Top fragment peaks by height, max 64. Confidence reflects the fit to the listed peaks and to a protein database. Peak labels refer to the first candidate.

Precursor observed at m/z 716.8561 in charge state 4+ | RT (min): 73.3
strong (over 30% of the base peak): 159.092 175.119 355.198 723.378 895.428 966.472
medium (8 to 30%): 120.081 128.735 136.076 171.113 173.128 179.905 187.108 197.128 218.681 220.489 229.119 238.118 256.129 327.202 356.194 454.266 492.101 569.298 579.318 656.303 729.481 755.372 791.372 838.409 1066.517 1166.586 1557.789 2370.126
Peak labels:
mz,ion
175.119,y1 +R
579.318,y4 +YQL
723.378,y6 +GS
838.409,y7 +D
895.428,y8 +G
966.472,y9 +A
1166.586,y11 +TV
656.303,b6
755.372,b7 +V
187.108,a2
171.113,internal AV
229.119,internal VE
238.118,internal PSA-H2O
256.129,internal PSA
355.198,internal PSAV
454.266,internal PSAVV
136.076,immonium Y
159.092,immonium W
Call: VDWPSAVVEGGSSGSGLLTVAGDGSYQLR
Confidence: 90%
Formula: C124H194N34O44 | Mass error: -1.2 ppm | Explained intensity: 75% | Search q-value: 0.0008 | Measured neutral mass: 2863.395 Da | Residues the ladder does not order: V1-A6, V8-L18, T19-V20, G24-S25, Y26-L28

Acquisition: Digestion enzyme: trypsin. Acquisition instrument: Q Exactive HF.